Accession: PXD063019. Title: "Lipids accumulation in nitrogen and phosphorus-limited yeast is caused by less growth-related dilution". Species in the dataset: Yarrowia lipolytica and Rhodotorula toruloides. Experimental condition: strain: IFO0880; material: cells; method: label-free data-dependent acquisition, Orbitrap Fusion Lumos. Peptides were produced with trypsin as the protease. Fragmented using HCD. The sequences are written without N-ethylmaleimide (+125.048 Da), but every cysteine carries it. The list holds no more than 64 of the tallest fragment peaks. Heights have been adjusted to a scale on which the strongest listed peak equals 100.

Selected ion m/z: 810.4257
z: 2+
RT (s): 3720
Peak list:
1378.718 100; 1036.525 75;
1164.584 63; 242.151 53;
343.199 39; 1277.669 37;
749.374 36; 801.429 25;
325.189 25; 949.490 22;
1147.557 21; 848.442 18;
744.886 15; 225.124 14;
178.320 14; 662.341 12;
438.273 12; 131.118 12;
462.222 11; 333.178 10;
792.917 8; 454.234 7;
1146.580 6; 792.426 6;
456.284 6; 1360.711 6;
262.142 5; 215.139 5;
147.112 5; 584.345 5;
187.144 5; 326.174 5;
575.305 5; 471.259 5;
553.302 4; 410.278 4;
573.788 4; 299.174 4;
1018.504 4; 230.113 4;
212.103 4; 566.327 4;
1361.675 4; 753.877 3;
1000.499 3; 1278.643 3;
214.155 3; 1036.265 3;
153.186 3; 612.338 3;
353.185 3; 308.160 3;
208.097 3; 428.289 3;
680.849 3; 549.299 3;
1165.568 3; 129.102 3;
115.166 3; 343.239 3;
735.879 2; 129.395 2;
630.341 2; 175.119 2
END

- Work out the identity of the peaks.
  y1 (147.112); y2 (262.142); y3 (333.178); y4 (462.222); y5 (575.305); y6 (662.341); y7 (749.374); y8 (848.442); y9 (949.490); y10 (1036.525); y11 (1164.584); y12 (1277.669); y13 (1378.718); b2 (242.151); b3 (343.199); b4 (456.284); b5 (584.345); y1-H2O (129.102); y10-H2O (1018.504); y11-H2O (1146.580); y11-NH3 (1147.557); y11-H2O++ (573.788); y13-H2O (1360.711); y13-NH3 (1361.675); y13-H2O++ (680.849); y14-H2O++ (744.886); b2-NH3 (225.124); b3-H2O (325.189); b3-NH3 (326.174); b4-H2O (438.273); b5-H2O (566.327); a2 (214.155); a4 (428.289); precursor-H2O++ (801.429); int. TL-CO (187.144); int. QT-H2O (212.103); int. TL (215.139); int. QT (230.113); int. QTLQ (471.259)

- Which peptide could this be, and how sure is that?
  IQTLQSTVSSLEADK
Conf.: very strong, 99%
Could also be: none close